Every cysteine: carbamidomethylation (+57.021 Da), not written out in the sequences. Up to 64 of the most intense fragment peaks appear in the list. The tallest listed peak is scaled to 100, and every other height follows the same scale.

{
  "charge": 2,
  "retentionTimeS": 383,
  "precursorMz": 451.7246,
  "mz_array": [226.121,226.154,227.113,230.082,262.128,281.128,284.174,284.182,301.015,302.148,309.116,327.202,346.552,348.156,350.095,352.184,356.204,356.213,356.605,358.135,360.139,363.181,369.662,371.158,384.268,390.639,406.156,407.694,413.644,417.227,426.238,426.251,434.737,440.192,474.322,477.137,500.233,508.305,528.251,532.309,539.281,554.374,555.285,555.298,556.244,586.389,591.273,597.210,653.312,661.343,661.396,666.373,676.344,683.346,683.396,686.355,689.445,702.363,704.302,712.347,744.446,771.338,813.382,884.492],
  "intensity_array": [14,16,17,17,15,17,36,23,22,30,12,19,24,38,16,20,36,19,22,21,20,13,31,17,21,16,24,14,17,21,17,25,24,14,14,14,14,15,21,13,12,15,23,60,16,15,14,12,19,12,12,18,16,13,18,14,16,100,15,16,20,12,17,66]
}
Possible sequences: {"AEFEAAHK": "99%"}
Modifications: none | Elemental formula: C40H59N11O13 | Calculated monoisotopic mass: 901.4294 Da | Mass error: +5.8 ppm | Share of listed intensity explained: 21% | Bond coverage: 4 of 7 | Protein's organism: Brucella abortus | Measured neutral mass: 901.435 Da | Order not shown by the fragments: A1-E2, H7-K8
Peak labels: 284.17 y2 | 426.25 y4 | 555.29 y5 | 702.36 y6 | 348.16 b3 | 813.38 y7-H2O | 407.69 y7-NH3^2+ | 369.66 b7-H2O^2+

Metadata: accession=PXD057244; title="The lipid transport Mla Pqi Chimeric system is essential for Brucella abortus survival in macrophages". The origin of the sample is Brucella abortus. Sample conditions: material: cell lysate; extract: Strep-tag affinity pull-down of MpcA (MagStrep XT beads). The protease used was trypsin. The mass spectrometer used for acquisition was timsTOF Pro.